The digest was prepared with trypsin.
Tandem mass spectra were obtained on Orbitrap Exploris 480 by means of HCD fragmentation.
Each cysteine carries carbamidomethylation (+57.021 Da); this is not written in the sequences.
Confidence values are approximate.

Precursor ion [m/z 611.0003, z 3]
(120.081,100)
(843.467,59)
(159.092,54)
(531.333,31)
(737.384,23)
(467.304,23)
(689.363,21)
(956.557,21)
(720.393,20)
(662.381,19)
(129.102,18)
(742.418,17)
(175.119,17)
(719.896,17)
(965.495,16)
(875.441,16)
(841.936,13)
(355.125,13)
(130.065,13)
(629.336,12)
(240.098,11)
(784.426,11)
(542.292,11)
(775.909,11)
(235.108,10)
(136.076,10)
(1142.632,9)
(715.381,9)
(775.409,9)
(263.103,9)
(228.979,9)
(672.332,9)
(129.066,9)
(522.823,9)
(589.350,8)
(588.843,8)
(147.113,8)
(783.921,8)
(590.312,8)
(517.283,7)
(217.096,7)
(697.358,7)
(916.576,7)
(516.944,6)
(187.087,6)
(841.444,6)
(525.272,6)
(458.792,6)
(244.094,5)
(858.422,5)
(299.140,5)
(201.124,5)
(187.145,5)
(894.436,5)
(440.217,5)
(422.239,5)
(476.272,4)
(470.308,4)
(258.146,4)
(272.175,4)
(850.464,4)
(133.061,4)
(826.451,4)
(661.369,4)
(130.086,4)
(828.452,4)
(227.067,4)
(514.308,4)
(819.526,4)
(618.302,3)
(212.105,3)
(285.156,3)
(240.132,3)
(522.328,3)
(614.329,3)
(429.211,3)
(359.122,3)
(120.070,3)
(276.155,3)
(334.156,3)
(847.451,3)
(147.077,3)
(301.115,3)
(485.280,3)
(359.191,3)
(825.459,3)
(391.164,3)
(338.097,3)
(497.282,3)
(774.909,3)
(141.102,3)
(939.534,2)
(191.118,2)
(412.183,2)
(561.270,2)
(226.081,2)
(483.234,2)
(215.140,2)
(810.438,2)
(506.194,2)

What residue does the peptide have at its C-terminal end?
The residue is lysine (K).

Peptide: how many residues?
It has 15 residues.

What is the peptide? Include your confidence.
KEGNLFWITLNRPDK
Estimated confidence: almost certain, 99%
Other contenders: nothing close

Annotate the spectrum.
120.081 (imm F), 843.467 (y7), 159.092 (imm W), 689.363 (b6), 956.557 (y8), 129.102 (y1-H2O), 742.418 (y6), 875.441 (b7), 629.336 (y5), 542.292 (b5), 1142.632 (y9), 672.332 (b6-NH3), 147.113 (y1), 525.272 (b5-NH3), 858.422 (b7-NH3), 187.145 (int(IT-CO)), 422.239 (y7^2+), 258.146 (b2), 826.451 (y7-NH3), 661.369 (a6), 130.086 (y1-NH3), 285.156 (int(GNL)), 240.132 (b2-H2O), 429.211 (b4), 334.156 (int(FW)), 847.451 (a7), 301.115 (int(EGN)), 485.280 (int(TLNR)), 359.191 (y3), 825.459 (y7-H2O), 497.282 (y4-H2O), 939.534 (y8-NH3), 412.183 (b4-NH3), 483.234 (int(NRPD)), 215.140 (int(IT))

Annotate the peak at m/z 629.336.
The ion y5 gives the peak at m/z 629.336; it corresponds to the last 5 residues (NRPDK), charge 1+.

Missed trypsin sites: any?
Cleavage was missed after K1, for a total of 1.